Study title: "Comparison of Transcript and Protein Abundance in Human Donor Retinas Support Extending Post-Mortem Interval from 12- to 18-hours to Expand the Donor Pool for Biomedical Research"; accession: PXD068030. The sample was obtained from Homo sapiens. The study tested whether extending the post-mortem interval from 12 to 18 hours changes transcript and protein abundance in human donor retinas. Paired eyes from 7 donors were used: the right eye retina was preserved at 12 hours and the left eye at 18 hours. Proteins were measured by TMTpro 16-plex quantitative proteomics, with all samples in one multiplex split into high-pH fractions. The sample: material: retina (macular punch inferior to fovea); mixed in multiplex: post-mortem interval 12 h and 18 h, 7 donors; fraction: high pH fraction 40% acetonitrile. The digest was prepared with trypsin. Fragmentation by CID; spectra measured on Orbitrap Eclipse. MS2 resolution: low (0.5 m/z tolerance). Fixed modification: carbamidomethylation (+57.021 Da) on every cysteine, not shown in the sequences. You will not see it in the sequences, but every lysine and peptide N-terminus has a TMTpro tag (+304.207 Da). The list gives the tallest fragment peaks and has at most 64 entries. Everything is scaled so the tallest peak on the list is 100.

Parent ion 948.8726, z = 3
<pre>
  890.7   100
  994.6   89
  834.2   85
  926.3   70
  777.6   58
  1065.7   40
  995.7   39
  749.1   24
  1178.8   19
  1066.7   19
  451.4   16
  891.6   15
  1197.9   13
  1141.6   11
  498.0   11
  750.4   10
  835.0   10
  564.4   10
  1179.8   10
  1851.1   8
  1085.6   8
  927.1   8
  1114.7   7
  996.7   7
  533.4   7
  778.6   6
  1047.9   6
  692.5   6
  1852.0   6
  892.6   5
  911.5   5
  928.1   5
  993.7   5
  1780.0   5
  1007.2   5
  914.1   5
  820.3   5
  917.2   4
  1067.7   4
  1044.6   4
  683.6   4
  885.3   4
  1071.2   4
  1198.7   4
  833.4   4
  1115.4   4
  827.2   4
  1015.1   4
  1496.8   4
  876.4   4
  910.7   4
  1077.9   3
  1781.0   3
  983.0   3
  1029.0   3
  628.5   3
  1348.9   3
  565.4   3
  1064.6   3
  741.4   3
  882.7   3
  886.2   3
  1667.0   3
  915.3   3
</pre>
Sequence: YCIGLNETQLGIIAPFWLK
Chance of being right: 0.99
Mods: only the fixed ones
Formula: C122[13C]14H212N26[15N]4O33S
Calculated mass: 2843.5905 Da
Mass error: +1.9 ppm
Bond coverage: 12 of 18
Protein match: Enoyl-CoA delta isomerase 1, mitochondrial (ECI1, P42126)
Location: 172-190
Neutral mass: 2843.596 Da
Order not shown by the fragments: Y1-I3, G4-L5, E7-Q9, P15-F16
Ions assigned: 451.4 (y1) | 564.4 (y2) | 750.4 (y3) | 994.6 (y5) | 498.0 (y5(2+)) | 1065.7 (y6) | 533.4 (y6(2+)) | 1178.8 (y7) | 1348.9 (y9) | 910.7 (y13(2+)) | 741.4 (b3) | 911.5 (b5) | 692.5 (b9(2+)) | 1496.8 (b10) | 749.1 (b10(2+)) | 777.6 (b11(2+)) | 1667.0 (b12) | 834.2 (b12(2+)) | 1780.0 (b13) | 890.7 (b13(2+)) | 1851.1 (b14) | 926.3 (b14(2+)) | 1141.6 (b17(2+)) | 1197.9 (b18(2+)) | 1015.1 (y15-H2O(2+)) | 917.2 (b14-H2O(2+)) | 565.4 (y2 isotope) | 995.7 (y5 isotope) | 1066.7 (y6 isotope) | 1179.8 (y7 isotope) | 1781.0 (b13 isotope) | 1852.0 (b14 isotope)